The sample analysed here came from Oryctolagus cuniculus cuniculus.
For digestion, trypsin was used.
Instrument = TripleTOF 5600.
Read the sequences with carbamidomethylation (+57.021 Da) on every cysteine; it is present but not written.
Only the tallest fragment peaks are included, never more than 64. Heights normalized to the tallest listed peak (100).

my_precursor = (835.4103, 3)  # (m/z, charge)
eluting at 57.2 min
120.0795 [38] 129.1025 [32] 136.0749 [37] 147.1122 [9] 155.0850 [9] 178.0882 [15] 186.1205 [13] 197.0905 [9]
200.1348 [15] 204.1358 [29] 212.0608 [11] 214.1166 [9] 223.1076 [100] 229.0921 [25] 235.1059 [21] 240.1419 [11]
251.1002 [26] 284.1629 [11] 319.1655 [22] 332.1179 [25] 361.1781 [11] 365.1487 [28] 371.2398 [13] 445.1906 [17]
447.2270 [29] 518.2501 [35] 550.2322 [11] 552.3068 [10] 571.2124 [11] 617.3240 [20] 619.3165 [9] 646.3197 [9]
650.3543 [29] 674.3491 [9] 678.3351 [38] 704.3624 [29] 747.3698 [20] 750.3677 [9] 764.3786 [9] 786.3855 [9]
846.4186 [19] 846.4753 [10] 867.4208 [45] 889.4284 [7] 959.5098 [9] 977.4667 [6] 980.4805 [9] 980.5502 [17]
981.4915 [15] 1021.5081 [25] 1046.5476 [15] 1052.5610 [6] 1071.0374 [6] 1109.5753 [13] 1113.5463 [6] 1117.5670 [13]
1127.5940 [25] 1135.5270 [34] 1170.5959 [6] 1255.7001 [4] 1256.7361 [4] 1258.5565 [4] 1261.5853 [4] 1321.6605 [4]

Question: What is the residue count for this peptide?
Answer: Residue count: 23.

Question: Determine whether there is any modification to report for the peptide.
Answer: No reportable modification.

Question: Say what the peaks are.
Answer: y1 +K 147.1122; y2 +G 204.1358; y3 +D 319.1655; y5 +GA 447.2270; y6 +A 518.2501; y7 +V 617.3240; y8 +S 704.3624; y9 +Y 867.4208; y11 +FL 1127.5940; y12 +K 1255.7001; b2 +SY 251.1002; b3 +N 365.1487; y1-18 129.1025; y11-18 1109.5753; b8-17 889.4284; a2 223.1076; immonium F 120.0795; immonium Y 136.0749

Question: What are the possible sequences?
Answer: SYNVNNLTDDLKFLYSVAGADGK
Posterior probability: 99%
Other candidates: none close